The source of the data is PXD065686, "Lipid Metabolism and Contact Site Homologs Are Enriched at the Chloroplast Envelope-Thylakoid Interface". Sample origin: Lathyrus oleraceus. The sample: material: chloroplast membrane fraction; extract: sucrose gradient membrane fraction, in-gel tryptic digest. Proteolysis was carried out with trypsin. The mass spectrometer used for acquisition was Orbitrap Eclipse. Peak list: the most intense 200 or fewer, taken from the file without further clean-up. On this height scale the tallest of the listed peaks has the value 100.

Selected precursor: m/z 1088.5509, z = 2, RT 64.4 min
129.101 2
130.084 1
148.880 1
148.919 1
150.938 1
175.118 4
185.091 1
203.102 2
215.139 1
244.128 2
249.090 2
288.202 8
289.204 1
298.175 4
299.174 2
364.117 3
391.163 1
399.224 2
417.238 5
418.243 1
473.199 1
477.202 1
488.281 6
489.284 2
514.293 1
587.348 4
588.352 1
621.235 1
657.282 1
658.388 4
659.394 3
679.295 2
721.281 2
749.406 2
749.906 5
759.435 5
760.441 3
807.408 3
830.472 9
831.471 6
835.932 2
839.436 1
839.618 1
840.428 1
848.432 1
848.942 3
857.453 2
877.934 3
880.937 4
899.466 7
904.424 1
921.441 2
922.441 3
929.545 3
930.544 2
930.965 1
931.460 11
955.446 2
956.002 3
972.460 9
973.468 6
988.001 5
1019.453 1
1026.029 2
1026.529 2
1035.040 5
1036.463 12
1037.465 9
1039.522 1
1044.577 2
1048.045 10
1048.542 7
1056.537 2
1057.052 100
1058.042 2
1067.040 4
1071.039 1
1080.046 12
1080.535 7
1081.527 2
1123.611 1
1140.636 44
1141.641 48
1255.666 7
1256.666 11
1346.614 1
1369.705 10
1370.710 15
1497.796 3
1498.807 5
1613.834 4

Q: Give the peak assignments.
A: 175.12 y1 +R | 288.20 y2 +L | 488.28 y4 +AE | 587.35 y5 +V | 658.39 y6 +A | 759.44 y7 +T | 830.47 y8 +A | 929.55 y9 +V | 1140.64 y11 +PN | 1255.67 y12 +D | 1369.71 y13 +N | 1497.80 y14 +K | 749.41 y14++ | 930.97 y17++ +TM(ox)D | 203.10 b2 +TT | 417.24 b4 +IT | 679.30 b6 +M(ox)D | 921.44 b8 +KN | 1036.46 b9 +D | 1346.61 b12 +PNV | 1123.61 y11-NH3 | 922.44 y17-NH3++ | 185.09 b2-H2O | 298.18 b3-H2O | 399.22 b4-H2O | 972.46 b9-CH4SO | 1080.05 p-NH3++ | 244.13 int(ATA) | 364.12 int(TM(ox)D) | 391.16 int(M(ox)DK) | 473.20 int(DKND) | 477.20 int(ITM(ox)D) | 289.20 y2 13C | 418.24 b4 13C | 489.28 y4 13C | 588.35 y5 13C | 659.39 y6 13C | 760.44 y7 13C | 831.47 y8 13C | 930.54 y9 13C | 973.47 b9-CH4SO 13C | 1037.47 b9 13C | 1141.64 y11 13C | 1370.71 y13 13C

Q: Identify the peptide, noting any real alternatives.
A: TTITM(ox)DKNDPNVATAVAELR
Posterior probability: 99%
Alternative assignments: nothing close

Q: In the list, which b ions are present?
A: b2, b4, b6, b8, b9 and b12.